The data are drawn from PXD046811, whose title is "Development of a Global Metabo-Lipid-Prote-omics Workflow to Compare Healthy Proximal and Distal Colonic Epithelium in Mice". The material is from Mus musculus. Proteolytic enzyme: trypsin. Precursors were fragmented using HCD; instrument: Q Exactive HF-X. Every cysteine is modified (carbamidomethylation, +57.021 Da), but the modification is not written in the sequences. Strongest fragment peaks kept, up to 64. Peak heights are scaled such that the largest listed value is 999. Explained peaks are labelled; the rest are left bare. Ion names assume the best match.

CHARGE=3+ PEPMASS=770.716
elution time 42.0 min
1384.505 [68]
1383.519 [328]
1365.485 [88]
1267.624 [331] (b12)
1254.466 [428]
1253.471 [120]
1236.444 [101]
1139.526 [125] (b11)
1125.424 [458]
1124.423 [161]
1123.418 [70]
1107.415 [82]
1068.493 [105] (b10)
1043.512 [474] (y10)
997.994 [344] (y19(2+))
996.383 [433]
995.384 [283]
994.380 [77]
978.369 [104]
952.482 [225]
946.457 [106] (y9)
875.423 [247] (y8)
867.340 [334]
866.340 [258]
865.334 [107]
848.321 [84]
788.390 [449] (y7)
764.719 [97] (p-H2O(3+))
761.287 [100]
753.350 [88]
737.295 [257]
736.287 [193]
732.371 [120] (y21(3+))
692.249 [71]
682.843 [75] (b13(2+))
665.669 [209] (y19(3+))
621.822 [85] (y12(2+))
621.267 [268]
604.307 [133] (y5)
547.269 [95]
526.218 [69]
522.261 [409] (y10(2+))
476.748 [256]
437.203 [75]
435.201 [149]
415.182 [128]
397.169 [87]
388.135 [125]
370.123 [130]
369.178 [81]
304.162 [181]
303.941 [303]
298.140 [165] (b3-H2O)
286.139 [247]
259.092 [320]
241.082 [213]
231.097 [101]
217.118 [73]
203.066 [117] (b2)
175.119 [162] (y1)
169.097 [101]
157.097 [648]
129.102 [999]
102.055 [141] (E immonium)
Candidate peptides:
1. DSLPSGPREEAKPASPSSVQDR 90%
Formula: C95H156N30O37
Calculated monoisotopic mass: 2309.1248 Da
Share of listed intensity explained: 30%
Bond coverage: 11 of 21
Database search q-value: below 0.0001
Organism: Mus musculus
Precursor neutral mass: 2309.126 Da
Stretches of unproven order: P4-E10, P16-S17, S18-D21
Likely interfering peptide: GVEEEEEDGEMRE/2 at m/z 769.30, with b2 157.097, b3 286.139, y2 304.162, b4 415.182, y3 435.201, y5 621.267, y7 865.334, y8 994.380, y9 1123.418